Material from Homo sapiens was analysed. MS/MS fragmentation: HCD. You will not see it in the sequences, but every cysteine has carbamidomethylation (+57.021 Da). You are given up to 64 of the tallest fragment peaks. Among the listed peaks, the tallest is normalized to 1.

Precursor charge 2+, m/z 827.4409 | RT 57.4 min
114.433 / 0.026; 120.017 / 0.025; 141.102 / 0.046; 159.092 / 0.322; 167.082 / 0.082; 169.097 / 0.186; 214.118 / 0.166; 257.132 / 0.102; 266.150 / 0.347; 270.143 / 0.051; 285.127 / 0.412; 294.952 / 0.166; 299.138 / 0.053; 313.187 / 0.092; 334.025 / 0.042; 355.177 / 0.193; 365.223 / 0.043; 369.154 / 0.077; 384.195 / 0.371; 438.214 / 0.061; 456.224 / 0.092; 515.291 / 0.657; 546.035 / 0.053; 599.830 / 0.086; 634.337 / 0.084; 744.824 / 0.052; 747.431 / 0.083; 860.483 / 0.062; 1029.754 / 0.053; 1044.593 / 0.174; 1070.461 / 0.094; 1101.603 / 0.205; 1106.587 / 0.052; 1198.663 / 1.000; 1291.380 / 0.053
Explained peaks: a2 141.102, imm(W) 159.092, b2 169.097, b3 355.177, b4-H2O 438.214, b4 456.224, y11(2+) 599.830, y5 634.337, y6 747.431, y9 1044.593, y10 1101.603, y11 1198.663
Best hit: PAWTPGPSLLSLQMR [near certain, 99%]
Chemical formula: C75H120N20O20S; Monoisotopic mass: 1652.8708 Da; Precursor mass error: -2.2 ppm; Share of listed intensity explained: 45%; Backbone bonds with an ion: 7 of 14; Source protein: DNA polymerase subunit gamma-1 (POLG, P54098); Protein positions: 583-597; Protein's organism: Homo sapiens; Neutral mass: 1652.867 Da; Residues whose order the peaks leave open: P1-A2, P7-L9, S11-R15